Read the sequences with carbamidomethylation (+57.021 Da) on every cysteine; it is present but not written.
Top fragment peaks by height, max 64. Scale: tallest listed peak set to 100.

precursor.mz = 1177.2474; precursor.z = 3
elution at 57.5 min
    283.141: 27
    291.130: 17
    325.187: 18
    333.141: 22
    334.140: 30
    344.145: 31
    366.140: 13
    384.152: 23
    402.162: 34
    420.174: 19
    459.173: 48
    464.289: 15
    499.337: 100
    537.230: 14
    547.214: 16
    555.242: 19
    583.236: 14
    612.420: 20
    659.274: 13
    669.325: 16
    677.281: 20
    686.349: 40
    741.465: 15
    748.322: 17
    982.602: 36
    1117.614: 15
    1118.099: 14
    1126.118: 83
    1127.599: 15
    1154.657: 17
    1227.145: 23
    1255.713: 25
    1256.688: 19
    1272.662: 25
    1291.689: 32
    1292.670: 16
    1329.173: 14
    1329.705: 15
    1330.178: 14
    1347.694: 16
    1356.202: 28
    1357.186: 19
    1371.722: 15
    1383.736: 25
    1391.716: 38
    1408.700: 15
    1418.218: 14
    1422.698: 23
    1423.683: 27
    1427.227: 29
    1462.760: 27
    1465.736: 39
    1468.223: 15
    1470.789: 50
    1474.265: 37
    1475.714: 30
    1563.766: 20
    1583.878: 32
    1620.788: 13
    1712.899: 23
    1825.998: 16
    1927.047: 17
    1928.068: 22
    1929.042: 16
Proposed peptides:
  DDLDFAAAEESDPVQTLELSQTGDLQEIPVKR - almost certain, 99%
Modifications: none; Formula: C151H241N39O58; Theoretical neutral mass: 3528.7108 Da; Precursor mass error: +2.7 ppm; Intensity explained: 57%; Bonds covered: 21 of 31; Precursor neutral mass: 3528.720 Da; Order not fixed by the main ion series: D1-L3, S11-D12, P13-Q15, G23-D24, L25-Q26, P29-R32
Peak assignments: 499.337 -> y4, 612.420 -> y5, 741.465 -> y6, 982.602 -> y8, 1154.657 -> y10, 1255.713 -> y11, 1383.736 -> y12, 1470.789 -> y13, 1583.878 -> y14, 1712.899 -> y15, 1825.998 -> y16, 1927.047 -> y17, 1126.118 -> y20(2+), 1227.145 -> y22(2+), 1291.689 -> y23(2+), 1356.202 -> y24(2+), 1391.716 -> y25(2+), 1427.227 -> y26(2+), 1462.760 -> y27(2+), 344.145 -> b3, 459.173 -> b4, 677.281 -> b6, 748.322 -> b7, 1117.614 -> y20-17(2+), 1347.694 -> y24-17(2+), 1418.218 -> y26-18(2+), 659.274 -> b6-18, 325.187 -> internal PVQ, 334.140 -> internal DFA, 402.162 -> internal QTGD

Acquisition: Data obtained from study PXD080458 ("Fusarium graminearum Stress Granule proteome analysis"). The sample comes from Fusarium graminearum. Stress granule-enriched fraction separated by SDS-PAGE; bands excised and trypsin digested; EASY-nLC-1000 with PepMap C18, 90 min gradient; Q Exactive, positive mode, data-dependent top-10 HCD. Proteins were digested with trypsin. Acquisition was done on Q Exactive.